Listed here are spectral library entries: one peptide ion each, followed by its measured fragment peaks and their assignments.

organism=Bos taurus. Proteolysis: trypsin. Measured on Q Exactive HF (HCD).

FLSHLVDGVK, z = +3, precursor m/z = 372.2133
110.071:23 = immonium H
120.081:100 = immonium F
129.102:33 = y1-H2O+
130.087:15 = y1-NH3+
136.075:3
143.118:3
147.099:3
147.113:42 = y1+
158.093:3
159.091:3
166.062:3
171.112:4
173.129:5
175.119:16
183.113:4
184.072:4
185.128:4
185.164:4
195.088:5
197.104:7
197.129:8
199.107:3
199.180:48
200.141:4
201.123:9
202.084:3
208.073:5
213.124:4
215.140:5
217.136:7
218.151:4
223.156:3
225.098:23
225.122:3
226.121:12
227.142:5
227.178:11
227.482:8
233.165:12 = a2+
241.067:3
241.093:4
244.132:5
245.132:5
246.181:17 = y2+
251.152:5
254.121:3
254.150:19
259.103:11
260.198:4
266.999:9
268.000:21
268.998:5
272.126:4 = internal VDG
272.162:16
275.171:5
285.010:25
286.010:49
287.006:10
288.204:9
300.062:3
303.202:17 = y3+
320.170:5 = internal LSH-H2O
326.183:9
327.202:4
338.182:13 = internal LSH
343.237:3
344.191:7
354.175:10
355.071:12
356.014:3
356.070:84
357.067:20
363.231:4
363.722:3
367.233:3
384.224:19 = y7++
385.216:3
403.215:9
417.246:5
418.231:9 = y4+
419.242:5
427.739:15 = y8++
446.297:6
451.272:3
460.255:5
465.246:3 = internal HLVD
472.322:4
484.290:7 = y9++
485.249:3 = b4+
488.307:6
497.277:3
514.298:21
517.335:56
599.308:5
609.310:6
630.403:43
661.378:5
758.418:25
767.443:4 = y7+
854.471:3 = y8+
Confidence in the match: very strong

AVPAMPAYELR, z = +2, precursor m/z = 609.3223
110.071:30
120.081:12
129.102:11
130.086:5
136.076:18 = immonium Y
141.103:13
143.118:14 = a2+
147.113:10
149.045:3
155.082:4
157.133:13
158.093:4 = y1-NH3+
159.092:8
169.097:77
169.133:3
171.112:9 = b2+
173.129:8
175.119:21 = y1+
181.062:3
183.115:3
185.128:13
185.165:3
197.129:8
199.108:3
199.180:10
201.124:10
209.142:3
215.138:14
216.098:11
221.088:8
227.106:3
227.178:3
227.493:6
234.148:5
235.120:3
235.148:4
237.127:3
239.096:3
241.085:3
243.134:14
244.097:4
244.168:3
249.163:3
258.149:3
281.053:4
283.145:3
284.200:3
285.013:5
288.202:9 = y2+
289.162:5
298.214:5
299.065:5
300.137:11 = internal PAM
301.188:5
315.168:5
331.170:5
332.162:3 = internal PAY
345.167:3
345.226:4
346.226:6
347.170:3
355.070:31
371.175:3 = internal AMPA
374.705:6 = y6++
375.214:5
401.711:5
415.038:3
440.232:4 = y7++
493.207:3
524.272:5 = y9++
577.252:3
580.312:4 = y4+
592.302:3
651.351:4 = y5+
661.330:5
689.335:5
729.458:6
730.443:4
731.388:3
748.397:100 = y6+
802.428:5
803.420:3
804.370:5
805.348:7
806.353:9
807.398:5
816.480:3
876.479:7
879.441:26 = y7+
915.501:3
918.458:5
919.439:7
950.474:19 = y8+
975.548:6
976.540:3
1002.573:5
1031.547:3
1032.541:7
1047.529:24 = y9+
1131.572:3
Confidence in the match: very strong

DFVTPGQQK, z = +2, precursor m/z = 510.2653
110.071:17
112.075:5
112.086:3
120.081:11 = immonium F
129.102:15 = y1-H2O+
130.085:6 = y1-NH3+
133.043:3
136.076:13
141.102:52
147.113:16 = y1+
155.081:9
157.134:10
158.092:4
169.079:3
169.097:100
173.092:5
173.128:16
175.086:5
175.119:29
185.092:4
185.129:4
185.165:6
196.145:4
197.128:13
199.181:6
201.123:12
204.136:4
217.099:4
217.134:39
235.108:78 = a2+
240.136:3
242.150:3
244.166:10
245.128:10
246.132:11
255.145:26
257.160:5 = y2-H2O+
258.147:7 = y2-NH3+
263.103:40 = b2+
267.109:4
272.173:12
275.173:6 = y2+
279.156:7 = y5++
283.140:7 = internal PGQ
288.172:4
289.182:7
296.159:4
316.165:35
343.208:38
360.213:4
362.171:6 = b3+
384.191:4
386.204:4 = y3-NH3+
387.204:9
388.205:10
411.195:9 = internal PGQQ
425.743:6
445.219:4
458.236:16
459.239:17
460.246:20 = y4+
465.218:4
473.724:8
474.226:47
489.233:5
500.760:7
540.279:3 = y5-NH3+
557.303:60 = y5+
560.255:5
561.263:5
573.263:3
575.286:5
575.800:4
576.296:8
630.282:15
631.283:29
640.340:6 = y6-H2O+
648.333:5
658.351:33 = y6+
675.286:7
676.267:8
690.342:9
701.319:19
702.321:48
703.324:63
739.411:4 = y7-H2O+
752.394:3
753.430:6
757.415:10 = y7+
776.376:4
777.386:8
789.427:4
818.422:4
834.403:7
848.397:4
849.393:23
850.393:57
881.435:3
906.419:4
907.414:13
Confidence in the match: strong

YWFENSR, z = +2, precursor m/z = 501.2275
110.071:11
120.081:29 = immonium F
127.086:3
129.065:3
129.102:17
130.086:4
131.081:3
132.080:6
136.076:42 = immonium Y
147.113:15
155.081:4
157.133:3
158.092:6 = y1-NH3+
159.076:6
159.092:20 = immonium W
169.133:11
170.060:6
171.112:3
171.149:10
173.128:5
175.119:29 = y1+
183.113:6
183.149:5
185.094:3
185.164:10
186.124:5
187.070:3
187.088:7
191.081:57
193.099:3
196.145:3
197.129:10
199.108:3
199.146:6
199.181:3
201.123:19
204.135:4
214.156:4
215.141:8
225.126:3
227.490:4
229.119:5
230.152:3
232.143:7
240.134:4
242.151:5
243.135:3
244.096:3
244.165:11
245.126:4 = y2-NH3+
258.110:4
260.199:6
262.152:4 = y2+
267.150:8
288.203:4
306.162:4
322.154:28 = a2+
340.142:3
350.147:8 = b2+
359.167:4 = y3-NH3+
376.195:11 = y3+
401.286:3
403.229:3
411.185:5 = y6-NH3++
452.241:4
452.735:3
457.216:3
482.227:3
486.301:5
487.227:3 = y4-H2O+
505.234:17 = y4+
545.303:4
559.231:3
559.336:3
561.277:6
589.313:3
596.277:3
602.311:4
602.811:5
628.417:4
635.286:4 = y5-NH3+
645.358:4
652.302:100 = y5+
652.440:5
653.426:3
660.382:3
668.342:3
703.421:5
708.339:14
709.356:4
715.447:8
759.433:8
774.445:3
785.415:5
789.433:3
802.490:3
806.418:6
815.466:3
838.385:28 = y6+
855.417:5
Confidence in the match: very strong

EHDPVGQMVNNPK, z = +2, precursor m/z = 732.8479
110.071:11 = immonium H
129.103:14 = y1-H2O+
130.085:7 = y1-NH3+
133.042:8
136.076:22
147.113:22 = y1+
158.092:14
171.076:21
175.119:97
183.113:16
201.123:50
211.108:13
221.105:12
228.100:8
229.117:12
234.145:17
240.099:16
242.114:16
244.166:15 = y2+
248.162:9
249.099:31 = b2-H2O+
249.160:52
253.094:10
258.110:14
267.109:39 = b2+
271.175:14
277.155:9
288.203:8
321.175:12
340.147:8
341.180:12 = y3-NH3+
347.226:8
358.211:23 = y3+
364.125:32 = b3-H2O+
369.216:15
382.138:36 = b3+
387.222:8
410.205:9
418.223:7
428.213:9
434.258:15
446.223:13
448.238:8
455.226:8 = y4-NH3+
468.210:6
468.284:12
472.252:9 = y4+
492.257:15
523.288:7
533.327:7
541.296:6
545.733:10 = b10-NH3++
546.344:16
555.776:12
559.296:7
572.282:14
589.308:100
595.240:21
651.785:13
654.353:8
667.355:9
668.412:18
689.397:24
691.398:9
697.381:8
698.376:10
702.374:11 = y6+
703.405:13
714.421:18
715.411:70
716.392:43
724.313:17
749.338:40
811.409:10
820.375:42
849.918:15
887.435:18 = y8+
893.444:7
914.428:7
931.319:15
978.475:9
980.407:64
986.494:6 = y9+
1013.502:9
1029.433:15
1032.384:10
1038.535:14
1061.389:9
1083.560:49 = y10+
1091.454:10
1108.466:25
1117.465:12
1166.594:7
1167.578:13
1171.475:11
1189.469:65
1198.597:15 = y11+
1232.484:8
1237.510:30
1291.544:8
Confidence in the match: very strong

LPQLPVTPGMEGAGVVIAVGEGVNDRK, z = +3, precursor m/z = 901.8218
110.071:23
120.081:17
129.101:13 = y1-H2O+
136.076:18
147.113:21 = y1+
169.133:48
175.119:19
183.149:17 = a2+
197.128:29
201.124:8
207.112:42
211.144:18 = b2+
213.161:9
225.100:9
226.119:26
228.136:10 = internal AGV
231.113:9
235.107:63
244.094:9 = internal GEG
247.144:16
288.203:46
298.174:11 = internal PVT
303.211:12 = y2+
311.169:15
339.203:38 = b3+
387.166:18 = internal TPGM
388.095:9
405.175:11
424.290:11 = a4+
440.215:13
452.287:27 = b4+
453.297:9
501.180:15
572.210:20
610.817:11
643.254:13
646.332:9
648.408:11 = b6+
674.845:18
675.345:23
688.378:19 = y6+
699.319:11
724.382:10
727.359:17
727.859:45
746.333:9
749.454:19 = b7+
771.419:9
779.406:23
780.406:24
784.401:19
798.384:9
817.415:12 = y7+
851.302:9
874.437:59 = y8+
884.439:12
892.454:10 = y18-NH3++
892.942:10
926.471:13
927.473:23
950.380:13
973.499:36 = y9+
978.001:28 = y20++
996.470:10
1008.538:11
1013.503:13
1014.501:37
1028.523:13 = y21++
1035.511:15
1044.542:48 = y10+
1049.438:14
1095.547:8
1117.585:9 = y23-H2O++
1120.556:10
1126.580:36 = y23++
1136.578:12
1137.589:18
1143.538:22
1157.631:36 = y11+
1159.600:9
1162.517:9
1207.598:12
1208.618:12
1249.670:8
1250.672:17
1256.681:35 = y12+
1257.607:46
1258.597:62
1304.613:13
1329.621:11
1348.685:25 = b14+
1356.679:11
1357.662:17
1397.733:12
1413.778:10
1447.763:9 = b15+
1452.712:11
1453.723:54
1454.714:100
1955.017:9 = y20+
Confidence in the match: very strong